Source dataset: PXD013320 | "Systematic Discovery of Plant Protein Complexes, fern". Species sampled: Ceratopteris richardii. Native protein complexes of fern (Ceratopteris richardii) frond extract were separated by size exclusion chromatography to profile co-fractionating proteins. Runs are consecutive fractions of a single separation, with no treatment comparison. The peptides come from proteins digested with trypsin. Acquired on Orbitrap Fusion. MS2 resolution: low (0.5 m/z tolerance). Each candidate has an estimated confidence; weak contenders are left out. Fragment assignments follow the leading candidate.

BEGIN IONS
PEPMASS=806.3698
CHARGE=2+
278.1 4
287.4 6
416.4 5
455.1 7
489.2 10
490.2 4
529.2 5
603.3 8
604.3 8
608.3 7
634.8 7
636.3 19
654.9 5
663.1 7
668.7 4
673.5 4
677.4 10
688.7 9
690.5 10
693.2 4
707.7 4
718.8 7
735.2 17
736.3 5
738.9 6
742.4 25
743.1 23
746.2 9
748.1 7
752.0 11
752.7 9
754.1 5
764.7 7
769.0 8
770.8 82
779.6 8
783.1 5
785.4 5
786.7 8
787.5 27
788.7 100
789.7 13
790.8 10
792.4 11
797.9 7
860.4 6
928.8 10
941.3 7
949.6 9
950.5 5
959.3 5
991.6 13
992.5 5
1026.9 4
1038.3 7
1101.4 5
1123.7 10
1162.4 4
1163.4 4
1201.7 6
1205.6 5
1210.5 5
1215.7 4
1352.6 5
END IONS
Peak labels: y5 = 489.2, y6 +M[Oxidation] = 636.3, y10 = 991.6, y13 2+ +QSF = 677.4, b6 = 735.2, b10 = 1123.7, b11 +S = 1210.5, b5-H2O = 603.3, b5-NH3 = 604.3, b9-NH3 = 959.3, y5 isotope = 490.2, b6 isotope = 736.3, y10 isotope = 992.5
Possible peptides:
- EEQSFNAAVM[Oxidation]SPTGK (fairly confident)
Molecular formula: C67H106N18O26S; Matched intensity: 18%; Backbone bonds with an ion: 6 of 14; Protein match: 3-hydroxyacyl-CoA dehydrogenase (KP509_04G080700, A0A8T2V124); Residues: 263-277; Organism: Ceratopteris richardii; Neutral mass: 1610.725 Da; Order not fixed by the main ion series: Q3-F5, A7-V9, P12-K15